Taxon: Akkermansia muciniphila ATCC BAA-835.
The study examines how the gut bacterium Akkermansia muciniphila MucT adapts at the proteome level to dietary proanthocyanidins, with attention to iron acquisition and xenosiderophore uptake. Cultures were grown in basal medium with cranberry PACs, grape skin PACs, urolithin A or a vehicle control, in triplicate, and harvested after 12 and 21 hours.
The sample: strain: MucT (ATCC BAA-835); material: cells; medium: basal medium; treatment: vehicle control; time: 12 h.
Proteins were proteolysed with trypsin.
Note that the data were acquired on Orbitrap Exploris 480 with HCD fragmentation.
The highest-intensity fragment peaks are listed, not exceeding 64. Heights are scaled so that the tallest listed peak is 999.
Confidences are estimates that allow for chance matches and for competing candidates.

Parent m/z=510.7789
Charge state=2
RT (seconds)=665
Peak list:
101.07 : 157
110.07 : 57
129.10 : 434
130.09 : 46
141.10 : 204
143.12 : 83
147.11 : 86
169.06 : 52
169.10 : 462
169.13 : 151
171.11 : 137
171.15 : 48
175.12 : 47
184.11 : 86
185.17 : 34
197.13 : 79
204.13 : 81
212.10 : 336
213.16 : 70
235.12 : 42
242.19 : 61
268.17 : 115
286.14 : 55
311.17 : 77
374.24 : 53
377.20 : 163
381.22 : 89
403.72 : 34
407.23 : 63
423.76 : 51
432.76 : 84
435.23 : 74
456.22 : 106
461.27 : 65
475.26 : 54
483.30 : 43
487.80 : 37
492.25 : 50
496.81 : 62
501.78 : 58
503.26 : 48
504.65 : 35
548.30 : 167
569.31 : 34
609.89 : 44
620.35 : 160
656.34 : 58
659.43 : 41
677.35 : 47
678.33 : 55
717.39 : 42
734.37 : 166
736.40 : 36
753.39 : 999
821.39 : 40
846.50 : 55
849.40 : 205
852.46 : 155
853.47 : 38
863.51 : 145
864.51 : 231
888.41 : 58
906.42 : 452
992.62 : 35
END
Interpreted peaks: 456.22 y(4); 569.31 y(5); 656.34 y(6); 753.39 y(7); 377.20 y(7)++; 852.46 y(8); 475.26 y(9)++; 169.10 b(2); 268.17 b(3); 141.10 a(2); 435.23 PSLH internal; 492.25 PSLHG internal; 620.35 PSLHGK internal; 110.07 Imm-H
Assignment: APVPSLHGKD
Assignment confidence: very strong, 99%
Precursor error: +3.2 ppm
Share of listed intensity explained: 36%
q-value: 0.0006
From protein: Uncharacterized protein (Amuc_1945, B2UNP2)
Measured neutral mass: 1019.543 Da